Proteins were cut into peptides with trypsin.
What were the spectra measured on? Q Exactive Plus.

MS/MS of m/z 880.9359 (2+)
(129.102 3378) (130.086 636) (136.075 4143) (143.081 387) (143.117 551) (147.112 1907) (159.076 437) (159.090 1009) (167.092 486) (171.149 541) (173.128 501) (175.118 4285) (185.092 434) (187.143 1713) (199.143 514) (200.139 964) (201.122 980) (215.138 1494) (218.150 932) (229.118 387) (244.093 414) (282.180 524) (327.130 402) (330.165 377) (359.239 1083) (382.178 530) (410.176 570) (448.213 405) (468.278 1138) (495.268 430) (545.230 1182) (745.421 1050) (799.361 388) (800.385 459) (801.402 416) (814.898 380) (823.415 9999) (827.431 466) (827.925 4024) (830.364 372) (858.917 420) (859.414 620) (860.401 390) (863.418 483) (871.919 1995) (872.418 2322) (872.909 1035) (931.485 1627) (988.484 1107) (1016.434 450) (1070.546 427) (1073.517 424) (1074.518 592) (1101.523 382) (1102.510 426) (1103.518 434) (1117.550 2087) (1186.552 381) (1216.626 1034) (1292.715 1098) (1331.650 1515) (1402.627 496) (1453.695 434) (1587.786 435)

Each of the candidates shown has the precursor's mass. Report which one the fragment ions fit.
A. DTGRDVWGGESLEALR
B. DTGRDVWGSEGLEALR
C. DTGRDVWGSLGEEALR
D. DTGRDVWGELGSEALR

D, peptide DTGRDVWGELGSEALR.

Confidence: 99%
Ion assignments: 159.076 [int. TG], 159.090 [Imm-W], 175.118 [y1], 359.239 [y3], 545.230 [b5], 745.421 [y7], 814.898 [y15-NH3^2+], 823.415 [y15^2+], 830.364 [b7], 871.919 [p-H2O^2+], 872.418 [p-NH3^2+], 931.485 [y9], 1016.434 [b9], 1117.550 [y10], 1186.552 [b11], 1216.626 [y11], 1331.650 [y12], 1402.627 [b13]